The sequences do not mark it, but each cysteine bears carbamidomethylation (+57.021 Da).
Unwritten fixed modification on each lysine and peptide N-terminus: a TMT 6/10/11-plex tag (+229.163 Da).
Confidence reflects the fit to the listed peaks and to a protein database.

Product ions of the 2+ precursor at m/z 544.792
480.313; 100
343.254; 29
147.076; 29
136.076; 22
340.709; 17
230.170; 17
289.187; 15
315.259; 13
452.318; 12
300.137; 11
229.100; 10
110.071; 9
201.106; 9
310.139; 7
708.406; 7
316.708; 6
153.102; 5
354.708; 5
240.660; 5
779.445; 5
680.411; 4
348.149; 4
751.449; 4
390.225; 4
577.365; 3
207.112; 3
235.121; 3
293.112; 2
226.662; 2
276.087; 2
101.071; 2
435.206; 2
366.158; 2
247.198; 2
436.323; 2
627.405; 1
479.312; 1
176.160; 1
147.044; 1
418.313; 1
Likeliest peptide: IHPMAYQ
Confidence: 99%
Molecular formula: C47[13C]4H78N11[15N]O12S | Calculated mass: 1087.5687 Da | Bonds covered: 6 of 6 | Protein: Casein kinase II subunit beta (CSNK2B, P67870) | Species: Homo sapiens | Observed mass: 1087.569 Da | Specificity: one end was not made by the enzyme
Fragment matches:
480.313; 100 = b2
343.254; 29 = b1
147.076; 29 = y1
136.076; 22 = imm(Y)
340.709; 17 = ?
230.170; 17 = cleaved tag
289.187; 15 = ?
315.259; 13 = a1
452.318; 12 = a2
300.137; 11 = internal PMA
229.100; 10 = internal PM
110.071; 9 = imm(H)
201.106; 9 = internal PM-CO
310.139; 7 = y2
708.406; 7 = b4
316.708; 6 = ?
153.102; 5 = ?
354.708; 5 = b4++
240.660; 5 = ?
779.445; 5 = b5
680.411; 4 = a4
348.149; 4 = ?
751.449; 4 = a5
390.225; 4 = b5++
577.365; 3 = b3
207.112; 3 = ?
235.121; 3 = internal HP
293.112; 2 = y2-NH3
226.662; 2 = ?
276.087; 2 = ?
101.071; 2 = imm(Q)
435.206; 2 = ?
366.158; 2 = internal HPM
247.198; 2 = ?
436.323; 2 = ?
627.405; 1 = ?
479.312; 1 = ?
176.160; 1 = ?
147.044; 1 = ?
418.313; 1 = ?

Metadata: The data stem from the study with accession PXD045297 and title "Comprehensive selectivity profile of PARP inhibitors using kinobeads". Species sampled: Homo sapiens. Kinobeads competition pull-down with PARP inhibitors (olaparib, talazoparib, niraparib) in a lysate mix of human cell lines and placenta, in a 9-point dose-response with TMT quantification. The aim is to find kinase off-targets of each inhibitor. Sample conditions: material: lysate mix of HEK293, K-562, HepG2 cells and placenta; method: kinobeads pull-down, TMT labelled. The digesting enzyme was trypsin.